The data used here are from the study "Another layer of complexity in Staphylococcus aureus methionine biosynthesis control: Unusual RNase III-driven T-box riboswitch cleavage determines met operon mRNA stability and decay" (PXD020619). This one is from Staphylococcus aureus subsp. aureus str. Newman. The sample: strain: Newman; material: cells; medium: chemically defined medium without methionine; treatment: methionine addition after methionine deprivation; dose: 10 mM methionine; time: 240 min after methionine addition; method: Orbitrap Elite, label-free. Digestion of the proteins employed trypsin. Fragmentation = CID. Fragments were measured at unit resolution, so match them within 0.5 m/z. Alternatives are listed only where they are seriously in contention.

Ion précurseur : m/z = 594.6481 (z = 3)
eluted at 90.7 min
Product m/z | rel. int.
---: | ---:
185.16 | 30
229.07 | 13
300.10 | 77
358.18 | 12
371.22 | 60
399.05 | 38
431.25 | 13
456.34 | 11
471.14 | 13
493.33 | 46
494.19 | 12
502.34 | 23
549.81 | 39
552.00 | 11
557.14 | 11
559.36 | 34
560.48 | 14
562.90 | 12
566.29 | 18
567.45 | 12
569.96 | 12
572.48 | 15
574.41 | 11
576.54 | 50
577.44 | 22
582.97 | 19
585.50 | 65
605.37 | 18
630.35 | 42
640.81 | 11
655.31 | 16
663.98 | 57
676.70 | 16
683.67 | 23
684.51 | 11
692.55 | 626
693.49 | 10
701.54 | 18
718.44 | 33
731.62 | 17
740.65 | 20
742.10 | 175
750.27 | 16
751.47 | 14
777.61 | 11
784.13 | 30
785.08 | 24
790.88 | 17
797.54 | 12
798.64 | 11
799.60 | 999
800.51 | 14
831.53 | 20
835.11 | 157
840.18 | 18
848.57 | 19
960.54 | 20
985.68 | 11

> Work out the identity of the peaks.
y14²⁺ = 799.60, y12²⁺ = 692.55, y13²⁺ = 742.10, y15²⁺ = 835.11, b3 = 300.10, b6 = 585.50, a4 = 371.22, y11²⁺ = 663.98, y8²⁺ = 493.33, y5 = 630.35, y9²⁺ = 549.81, b2 = 185.16, y4 = 502.34, y7-NH3 = 831.53, b14²⁺ = 740.65

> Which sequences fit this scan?
LADVGEVIHFAQAQQR (99%)

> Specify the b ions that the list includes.
b2, b3, b6 and b14.